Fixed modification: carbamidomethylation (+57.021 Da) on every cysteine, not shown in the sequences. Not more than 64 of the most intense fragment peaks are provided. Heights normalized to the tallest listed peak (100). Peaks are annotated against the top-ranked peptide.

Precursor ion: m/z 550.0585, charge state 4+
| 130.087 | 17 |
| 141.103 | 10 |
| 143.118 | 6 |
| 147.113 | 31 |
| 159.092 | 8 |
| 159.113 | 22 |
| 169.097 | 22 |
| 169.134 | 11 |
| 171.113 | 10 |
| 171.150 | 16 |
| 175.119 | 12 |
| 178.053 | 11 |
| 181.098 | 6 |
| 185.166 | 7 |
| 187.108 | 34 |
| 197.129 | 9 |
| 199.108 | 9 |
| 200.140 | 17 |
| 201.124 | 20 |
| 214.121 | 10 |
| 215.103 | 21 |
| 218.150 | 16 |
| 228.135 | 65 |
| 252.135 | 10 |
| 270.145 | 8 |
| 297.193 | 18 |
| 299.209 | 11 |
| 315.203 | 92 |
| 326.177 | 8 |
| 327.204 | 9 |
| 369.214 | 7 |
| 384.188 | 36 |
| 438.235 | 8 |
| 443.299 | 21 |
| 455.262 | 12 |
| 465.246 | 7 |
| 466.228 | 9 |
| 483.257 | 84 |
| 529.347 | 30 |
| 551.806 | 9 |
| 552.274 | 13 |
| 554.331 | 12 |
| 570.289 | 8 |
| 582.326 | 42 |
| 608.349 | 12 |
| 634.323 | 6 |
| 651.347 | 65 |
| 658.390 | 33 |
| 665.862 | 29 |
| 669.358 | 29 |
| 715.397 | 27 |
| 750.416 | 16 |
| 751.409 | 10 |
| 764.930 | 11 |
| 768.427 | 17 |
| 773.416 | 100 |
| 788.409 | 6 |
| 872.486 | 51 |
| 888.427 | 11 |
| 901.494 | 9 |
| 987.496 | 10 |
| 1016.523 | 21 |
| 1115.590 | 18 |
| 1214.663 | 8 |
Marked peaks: 147.113 = y1; 218.150 = y2; 315.203 = y3; 443.299 = y4; 551.806 = y9^2; 608.349 = y10^2; 665.862 = y11^2; 715.397 = y12^2; 764.930 = y13^2; 197.129 = b2; 369.214 = b4; 483.257 = b5; 582.326 = b6; 669.358 = b7; 768.427 = b8; 130.087 = y1-17; 200.140 = y2-18; 201.124 = y2-17; 297.193 = y3-18; 554.331 = y5-18; 465.246 = b5-18; 466.228 = b5-17; 651.347 = b7-18; 750.416 = b8-18; 169.134 = a2; 455.262 = a5; 141.103 = int(PA-28); 159.113 = int(VS-28); 169.097 = int(PA); 171.113 = int(PT-28); 181.098 = int(PT-18); 187.108 = int(VS); 199.108 = int(PT); 214.121 = int(NV); 215.103 = int(VD); 252.135 = int(PTA-18); 270.145 = int(PTA); 384.188 = int(PTAN); 570.289 = int(PTANVS)
Top hit: VPTANVSVVDLTCRLEKPAK [0.95]
Calculated mass: 2196.1936 Da
Precursor error: +5.1 ppm
Protein: Glyceraldehyde-3-phosphate dehydrogenase (GAPDH, P04406)
Residues: 235-254
Observed mass: 2196.205 Da
Residues whose order the peaks leave open: V1-P2, T3-A4, T12-E16

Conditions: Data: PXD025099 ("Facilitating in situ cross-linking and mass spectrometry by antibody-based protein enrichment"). Origin (species): Homo sapiens. Experimental condition: material: cells; treatment: in situ cross-linking with DSS; extract: anti-CCT antibody immunoprecipitation. The protein sample was treated with trypsin for digestion. Acquisition: HCD on Q Exactive HF.